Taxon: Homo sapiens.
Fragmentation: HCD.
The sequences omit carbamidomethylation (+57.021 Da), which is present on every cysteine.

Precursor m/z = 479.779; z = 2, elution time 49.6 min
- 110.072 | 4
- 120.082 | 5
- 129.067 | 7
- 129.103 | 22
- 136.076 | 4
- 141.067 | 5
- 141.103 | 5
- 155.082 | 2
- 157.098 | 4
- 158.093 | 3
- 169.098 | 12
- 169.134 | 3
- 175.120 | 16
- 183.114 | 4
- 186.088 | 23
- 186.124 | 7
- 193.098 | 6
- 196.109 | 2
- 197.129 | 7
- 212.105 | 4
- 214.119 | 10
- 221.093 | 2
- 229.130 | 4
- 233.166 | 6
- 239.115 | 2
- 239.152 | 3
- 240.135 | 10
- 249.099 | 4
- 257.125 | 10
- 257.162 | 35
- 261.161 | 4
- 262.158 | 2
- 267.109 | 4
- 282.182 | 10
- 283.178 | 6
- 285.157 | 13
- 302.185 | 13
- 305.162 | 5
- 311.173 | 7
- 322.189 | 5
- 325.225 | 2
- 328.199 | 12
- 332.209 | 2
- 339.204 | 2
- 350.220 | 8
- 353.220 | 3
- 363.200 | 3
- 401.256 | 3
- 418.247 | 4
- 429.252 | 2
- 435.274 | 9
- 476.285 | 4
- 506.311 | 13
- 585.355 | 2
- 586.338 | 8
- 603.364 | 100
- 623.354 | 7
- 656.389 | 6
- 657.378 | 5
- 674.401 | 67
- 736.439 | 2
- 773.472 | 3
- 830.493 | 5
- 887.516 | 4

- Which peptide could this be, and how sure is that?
  AGGVAPALFR, 99%

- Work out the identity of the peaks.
  175.12 -> y(1), 322.19 -> y(2), 435.27 -> y(3), 506.31 -> y(4), 603.36 -> y(5), 302.19 -> y(5)^2+, 674.40 -> y(6), 773.47 -> y(7), 830.49 -> y(8), 887.52 -> y(9), 129.07 -> b(2), 186.09 -> b(3), 285.16 -> b(4), 305.16 -> y(2)-NH3, 418.25 -> y(3)-NH3, 586.34 -> y(5)-NH3, 657.38 -> y(6)-NH3, 158.09 -> a(3), 257.16 -> a(4), 129.10 -> int. GV-CO, 141.10 -> int. AP-CO, 157.10 -> int. GV, 169.10 -> int. AP, 214.12 -> int. GGV, 233.17 -> int. LF-CO, 240.14 -> int. APA, 261.16 -> int. LF, 282.18 -> int. PAL, 339.20 -> int. VAPA, 353.22 -> int. APAL, 429.25 -> int. PALF, 120.08 -> F immonium

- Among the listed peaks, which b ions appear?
  b2, b3 and b4.

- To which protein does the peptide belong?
  Fermitin family homolog 3 (FERMT3, Q86UX7), residues 170 to 179.